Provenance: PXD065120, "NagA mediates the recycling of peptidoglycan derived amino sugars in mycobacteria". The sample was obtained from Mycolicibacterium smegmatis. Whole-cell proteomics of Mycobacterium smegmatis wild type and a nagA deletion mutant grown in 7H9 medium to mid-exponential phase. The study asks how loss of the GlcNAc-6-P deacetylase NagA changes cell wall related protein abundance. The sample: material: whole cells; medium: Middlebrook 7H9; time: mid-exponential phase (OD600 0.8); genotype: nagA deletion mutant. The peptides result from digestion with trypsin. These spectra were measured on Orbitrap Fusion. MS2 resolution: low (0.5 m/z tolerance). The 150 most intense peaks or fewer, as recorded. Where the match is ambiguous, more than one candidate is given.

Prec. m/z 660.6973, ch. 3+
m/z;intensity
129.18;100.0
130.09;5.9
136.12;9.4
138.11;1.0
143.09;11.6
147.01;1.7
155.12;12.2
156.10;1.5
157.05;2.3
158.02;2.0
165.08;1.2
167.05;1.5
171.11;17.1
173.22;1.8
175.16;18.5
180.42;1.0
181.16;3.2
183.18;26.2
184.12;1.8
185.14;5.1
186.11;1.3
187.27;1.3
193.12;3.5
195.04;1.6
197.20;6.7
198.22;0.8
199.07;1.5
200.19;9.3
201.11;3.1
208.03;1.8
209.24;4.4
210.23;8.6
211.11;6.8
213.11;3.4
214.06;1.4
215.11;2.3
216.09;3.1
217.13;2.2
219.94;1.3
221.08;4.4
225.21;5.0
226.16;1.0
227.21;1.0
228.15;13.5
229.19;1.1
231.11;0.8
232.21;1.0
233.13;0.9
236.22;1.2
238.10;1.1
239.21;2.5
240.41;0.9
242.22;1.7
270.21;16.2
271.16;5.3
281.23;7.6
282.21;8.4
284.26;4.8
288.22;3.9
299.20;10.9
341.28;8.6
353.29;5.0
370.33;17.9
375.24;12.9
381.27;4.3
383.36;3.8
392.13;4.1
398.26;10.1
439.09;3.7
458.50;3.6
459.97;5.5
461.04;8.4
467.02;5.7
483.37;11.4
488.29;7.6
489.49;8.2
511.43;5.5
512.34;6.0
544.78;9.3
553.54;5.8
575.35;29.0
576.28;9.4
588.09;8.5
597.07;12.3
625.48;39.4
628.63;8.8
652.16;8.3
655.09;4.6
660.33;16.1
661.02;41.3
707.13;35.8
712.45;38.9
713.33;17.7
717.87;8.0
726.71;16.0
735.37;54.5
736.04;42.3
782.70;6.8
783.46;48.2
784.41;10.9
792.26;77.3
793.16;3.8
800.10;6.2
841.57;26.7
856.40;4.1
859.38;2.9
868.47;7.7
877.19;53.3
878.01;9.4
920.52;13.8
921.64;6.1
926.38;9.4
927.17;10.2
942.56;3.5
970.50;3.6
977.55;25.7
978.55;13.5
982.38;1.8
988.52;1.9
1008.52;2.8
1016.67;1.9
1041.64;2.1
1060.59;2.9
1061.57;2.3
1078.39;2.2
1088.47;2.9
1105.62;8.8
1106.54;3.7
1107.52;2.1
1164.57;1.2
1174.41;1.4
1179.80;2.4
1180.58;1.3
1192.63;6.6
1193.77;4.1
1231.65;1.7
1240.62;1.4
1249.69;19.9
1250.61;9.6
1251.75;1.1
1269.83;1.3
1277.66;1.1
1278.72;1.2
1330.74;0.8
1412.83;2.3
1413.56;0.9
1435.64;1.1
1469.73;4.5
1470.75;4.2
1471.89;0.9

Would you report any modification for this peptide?
No, there is none to report.

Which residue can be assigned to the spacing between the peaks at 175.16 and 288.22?
The gap is 113.06, which matches leucine or isoleucine (L/I), residue mass 113.08.

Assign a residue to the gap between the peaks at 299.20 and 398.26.
Measured gap 99.06 versus residue mass 99.07: a match to valine (V).

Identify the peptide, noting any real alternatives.
KVAVIGYGSQGHAHSLSLR, probability 99%

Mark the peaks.
175.16 is y1; 288.22 is y2; 375.24 is y3; 488.29 is y4; 575.35 is y5; 712.45 is y6; 783.46 is y7; 920.52 is y8; 461.04 is y8++; 977.55 is y9; 489.49 is y9++; 1105.62 is y10; 553.54 is y10++; 1192.63 is y11; 597.07 is y11++; 1249.69 is y12; 625.48 is y12++; 1412.83 is y13; 707.13 is y13++; 1469.73 is y14; 735.37 is y14++; 792.26 is y15++; 841.57 is y16++; 877.19 is y17++; 926.38 is y18++; 228.15 is b2; 299.20 is b3; 398.26 is b4; 511.43 is b5; 1060.59 is b11; 270.21 is y2-H2O; 210.23 is b2-H2O; 281.23 is b3-H2O; 282.21 is b3-NH3; 381.27 is b4-NH3; 200.19 is a2; 370.33 is a4; 483.37 is a5; 544.78 is y10-NH3++ or y10-H2O++; 136.12 is Imm-Y; 576.28 is y5 13C; 713.33 is y6 13C; 784.41 is y7 13C; 921.64 is y8 13C; 978.55 is y9 13C; 1061.57 is b11 13C; 1106.54 is y10 13C; 1193.77 is y11 13C; 1250.61 is y12 13C; 1470.75 is y14 13C

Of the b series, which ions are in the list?
b2, b3, b4, b5 and b11.

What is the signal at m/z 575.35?
The m/z 575.35 peak is y5, meaning the last 5 residues (SLSLR), charge 1+.

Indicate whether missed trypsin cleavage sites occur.
1 (after K1).

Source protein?
Ketol-acid reductoisomerase (NADP(+)) (ilvC, A0QUX8), residues 20 to 38.